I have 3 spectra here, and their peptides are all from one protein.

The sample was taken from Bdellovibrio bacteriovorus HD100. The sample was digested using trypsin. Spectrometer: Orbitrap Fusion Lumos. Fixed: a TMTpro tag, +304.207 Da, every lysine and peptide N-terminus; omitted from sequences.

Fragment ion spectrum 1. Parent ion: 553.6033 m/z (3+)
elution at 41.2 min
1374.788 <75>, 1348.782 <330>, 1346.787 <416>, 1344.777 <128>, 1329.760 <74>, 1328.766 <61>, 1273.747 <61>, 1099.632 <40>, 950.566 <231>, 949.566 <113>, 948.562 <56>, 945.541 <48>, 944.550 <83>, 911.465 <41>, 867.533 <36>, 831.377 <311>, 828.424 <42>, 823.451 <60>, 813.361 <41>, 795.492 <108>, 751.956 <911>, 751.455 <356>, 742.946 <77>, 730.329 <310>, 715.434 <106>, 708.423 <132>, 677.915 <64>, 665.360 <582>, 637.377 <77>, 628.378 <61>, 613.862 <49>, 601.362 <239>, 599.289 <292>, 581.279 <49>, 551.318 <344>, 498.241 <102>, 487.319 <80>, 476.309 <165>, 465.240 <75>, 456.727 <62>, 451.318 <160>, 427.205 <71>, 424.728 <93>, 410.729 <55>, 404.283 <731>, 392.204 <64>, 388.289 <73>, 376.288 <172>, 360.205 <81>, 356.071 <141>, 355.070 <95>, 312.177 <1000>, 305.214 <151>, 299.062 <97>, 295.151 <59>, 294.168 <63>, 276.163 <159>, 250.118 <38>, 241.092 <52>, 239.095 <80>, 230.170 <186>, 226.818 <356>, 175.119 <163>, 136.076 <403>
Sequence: VM[Oxidation]NYTMTADHR
How sure: confident, 99%
Ion assignments: y1 175.119 | y2 312.177 | y3 427.205 | y4 498.241 | y5 599.289 | y6 730.329 | y7 831.377 | b1 404.283 | b2 551.318 | b3 665.360 | b4 828.424 | y2-H2O 294.168 | y2-NH3 295.151 | y5-H2O 581.279 | y7-H2O 813.361 | b2-CH4SO 487.319 | b3-CH4SO 601.362 | b5-H2O 911.465 | a1 376.288 | immonium Y 136.076 | tag ion 305.214

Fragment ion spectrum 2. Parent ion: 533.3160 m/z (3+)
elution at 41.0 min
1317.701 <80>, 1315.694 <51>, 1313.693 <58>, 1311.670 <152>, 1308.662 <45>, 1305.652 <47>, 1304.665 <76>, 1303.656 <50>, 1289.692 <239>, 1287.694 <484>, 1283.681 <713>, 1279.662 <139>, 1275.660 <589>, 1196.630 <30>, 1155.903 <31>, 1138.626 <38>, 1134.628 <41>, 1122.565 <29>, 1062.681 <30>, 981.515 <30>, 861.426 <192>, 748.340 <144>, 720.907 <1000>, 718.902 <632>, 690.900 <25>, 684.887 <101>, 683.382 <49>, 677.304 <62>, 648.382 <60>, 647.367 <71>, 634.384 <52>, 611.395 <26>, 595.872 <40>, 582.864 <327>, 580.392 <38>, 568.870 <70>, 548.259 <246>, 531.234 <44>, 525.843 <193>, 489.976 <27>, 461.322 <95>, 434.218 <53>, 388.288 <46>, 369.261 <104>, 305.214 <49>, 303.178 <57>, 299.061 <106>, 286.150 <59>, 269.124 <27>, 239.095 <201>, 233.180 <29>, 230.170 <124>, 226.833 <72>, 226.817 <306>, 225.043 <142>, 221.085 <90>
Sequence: KIAENMQR
How sure: confident, 99%
Ion assignments: y2 303.178 | y3 434.218 | y4 548.259 | y5 677.304 | y6 748.340 | y7 861.426 | b1^2 369.261 | b3^2 461.322 | b4^2 525.843 | b5^2 582.864 | b6^2 648.382 | y2-NH3 286.150 | y4-NH3 531.234 | tag ion 305.214

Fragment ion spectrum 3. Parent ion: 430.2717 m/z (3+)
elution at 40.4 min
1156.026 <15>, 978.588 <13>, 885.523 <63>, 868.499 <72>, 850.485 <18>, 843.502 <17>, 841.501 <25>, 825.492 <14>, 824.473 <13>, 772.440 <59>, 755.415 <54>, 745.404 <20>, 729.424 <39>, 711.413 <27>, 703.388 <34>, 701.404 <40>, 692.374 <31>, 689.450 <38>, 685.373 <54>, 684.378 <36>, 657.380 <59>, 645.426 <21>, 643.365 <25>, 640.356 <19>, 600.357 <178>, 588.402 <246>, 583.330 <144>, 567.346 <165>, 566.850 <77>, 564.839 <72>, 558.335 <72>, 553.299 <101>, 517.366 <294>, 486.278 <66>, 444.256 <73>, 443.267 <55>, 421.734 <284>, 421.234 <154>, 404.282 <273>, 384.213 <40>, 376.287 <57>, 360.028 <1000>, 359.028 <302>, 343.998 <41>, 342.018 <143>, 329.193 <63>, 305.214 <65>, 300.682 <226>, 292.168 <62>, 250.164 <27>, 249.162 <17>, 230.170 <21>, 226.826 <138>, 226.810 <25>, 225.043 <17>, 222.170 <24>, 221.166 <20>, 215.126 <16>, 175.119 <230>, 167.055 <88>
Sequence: VLATPATRR
How sure: confident, 99%
Ion assignments: y1 175.119 | y5 600.357 | y5^2 300.682 | y6 701.404 | y7 772.440 | y8 885.523 | y8^2 443.267 | b1 404.282 | b2 517.366 | b3 588.402 | b4 689.450 | y4-NH3 486.278 | y5-NH3 583.330 | y5-NH3^2 292.168 | y6-NH3 684.378 | y7-NH3 755.415 | y8-NH3 868.499 | a1 376.287 | int. ATR 329.193 | tag ion 305.214

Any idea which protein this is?
Dihydrolipoamide acetyltransferase component of pyruvate dehydrogenase complex (pdhC, Q6MPR6).

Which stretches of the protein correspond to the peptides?
VLATPATRR (242-250), KIAENMQR (323-330), VMNYTMTADHR (504-514).

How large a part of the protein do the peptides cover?
Coverage by residue: 28 of 543 (5%).